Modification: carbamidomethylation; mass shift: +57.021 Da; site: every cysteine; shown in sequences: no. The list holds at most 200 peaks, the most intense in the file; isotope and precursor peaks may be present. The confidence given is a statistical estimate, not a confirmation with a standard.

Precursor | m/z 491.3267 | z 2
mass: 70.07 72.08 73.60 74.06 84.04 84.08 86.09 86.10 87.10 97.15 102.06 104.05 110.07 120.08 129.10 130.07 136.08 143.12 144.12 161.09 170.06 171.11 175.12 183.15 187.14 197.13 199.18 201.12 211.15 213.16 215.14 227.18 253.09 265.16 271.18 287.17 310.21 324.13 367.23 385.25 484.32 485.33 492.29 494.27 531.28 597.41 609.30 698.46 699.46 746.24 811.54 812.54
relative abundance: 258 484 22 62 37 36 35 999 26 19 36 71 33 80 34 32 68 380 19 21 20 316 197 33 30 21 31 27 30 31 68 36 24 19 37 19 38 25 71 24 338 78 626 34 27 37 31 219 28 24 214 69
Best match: AVLTIPIVR
How sure: 99%
Calculated mass: 980.6383 Da; Mass error: +0.6 ppm; Matched intensity: 73%; Backbone bonds with an ion: 5 of 8; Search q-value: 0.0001; Protein's organism: Paracoccus denitrificans; Measured neutral mass: 980.639 Da; Stretches of unproven order: A1-V2, P6-V8
Peak identities: 70.07: Imm-P, 72.08: Imm-V, 74.06: Imm-T, 86.10: Imm-L/I, 87.10: Imm-L/I 13C, 143.12: a2, 144.12: a2 13C, 171.11: b2, 175.12: y1, 183.15: internal-IP-CO, 187.14: internal-LT-CO, 197.13: internal-LT-H2O, 211.15: internal-IP, 213.16: internal-VL, 215.14: internal-LT, 310.21: internal-PIV, 367.23: b4-H2O, 385.25: b4, 484.32: y4, 485.33: y4 13C, 597.41: y5, 698.46: y6, 699.46: y6 13C, 811.54: y7, 812.54: y7 13C

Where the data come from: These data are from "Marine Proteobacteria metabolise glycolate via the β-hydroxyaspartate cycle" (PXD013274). The sample was obtained from Paracoccus denitrificans PD1222. The study asks how marine Proteobacteria assimilate glyoxylate derived from glycolate, and proposes the β-hydroxyaspartate cycle. The proteome of Paracoccus denitrificans grown on glycolate was compared with growth on succinate, with four replicate cultures per carbon source. Sample details: strain: PD1222; material: cells; time: mid-exponential phase; extract: SDS lysate, tryptic peptides (SP3). Digestion protease: trypsin. Which instrument? Q Exactive.